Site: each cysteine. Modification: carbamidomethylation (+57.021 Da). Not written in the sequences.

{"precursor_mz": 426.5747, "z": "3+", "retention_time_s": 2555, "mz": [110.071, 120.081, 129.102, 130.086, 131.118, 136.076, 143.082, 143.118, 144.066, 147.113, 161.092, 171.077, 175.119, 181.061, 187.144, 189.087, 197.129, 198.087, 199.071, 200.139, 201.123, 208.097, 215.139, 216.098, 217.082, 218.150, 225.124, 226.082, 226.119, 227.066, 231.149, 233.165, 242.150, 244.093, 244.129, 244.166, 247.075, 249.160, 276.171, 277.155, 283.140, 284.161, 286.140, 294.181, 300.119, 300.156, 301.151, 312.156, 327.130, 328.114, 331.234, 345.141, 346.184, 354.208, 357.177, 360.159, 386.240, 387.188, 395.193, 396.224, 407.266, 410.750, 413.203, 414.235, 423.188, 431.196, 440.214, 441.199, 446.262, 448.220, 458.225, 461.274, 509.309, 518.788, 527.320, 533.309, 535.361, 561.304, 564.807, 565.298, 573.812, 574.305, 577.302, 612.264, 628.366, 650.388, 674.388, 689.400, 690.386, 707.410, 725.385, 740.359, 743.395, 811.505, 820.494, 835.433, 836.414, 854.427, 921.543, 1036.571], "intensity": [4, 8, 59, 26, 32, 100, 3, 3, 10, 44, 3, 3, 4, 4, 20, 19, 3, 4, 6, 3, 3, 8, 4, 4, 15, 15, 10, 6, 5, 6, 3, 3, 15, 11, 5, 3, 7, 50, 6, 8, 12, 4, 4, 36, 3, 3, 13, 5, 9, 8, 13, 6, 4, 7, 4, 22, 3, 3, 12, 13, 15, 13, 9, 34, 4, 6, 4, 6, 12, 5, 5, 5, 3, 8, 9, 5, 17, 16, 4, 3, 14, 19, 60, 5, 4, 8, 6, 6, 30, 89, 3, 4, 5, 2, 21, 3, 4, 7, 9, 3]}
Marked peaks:
ion	m/z
y1+	147.113
y2+	294.181
y3+	407.266
y4+	535.361
y5+	650.388
y6+	707.410
y6++	354.208
y7+	820.494
y7++	410.750
y8+	921.543
y8++	461.274
y9+	1036.571
y9++	518.788
b2+	242.150
b3+	357.177
b4+	458.225
y1-H2O+	129.102
y1-NH3+	130.086
y2-H2O+	276.171
y2-NH3+	277.155
y6-H2O+	689.400
y6-NH3+	690.386
y10-H2O++	573.812
y10-NH3++	574.305
b2-NH3+	225.124
b4-H2O+	440.214
b4-NH3+	441.199
b8-NH3+	854.427
internal IGD	286.140
internal GDK	301.151
internal QDT-H2O	327.130
internal QDT	345.141
internal DTIG	387.188
internal IGDK	414.235
Imm-F	120.081
Best hit: LQDTIGDKIFK
Certainty: 99%
Also possible: none found
Intensity explained: 47%
Bond coverage: 9 of 10
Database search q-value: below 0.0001
Source protein: NTP transferase domain-containing protein (SMUL_2481, A0AA86AN62)
Order not fixed by the main ion series: L1-Q2

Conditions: The study covers Sulfurospirillum multivorans and Sulfurospirillum cavolei NBRC 109482. Sample conditions: material: cells; extract: crude extract, short SDS gel cleanup. Digestion: trypsin. MS2 spectra: HCD, acquired on Orbitrap Fusion.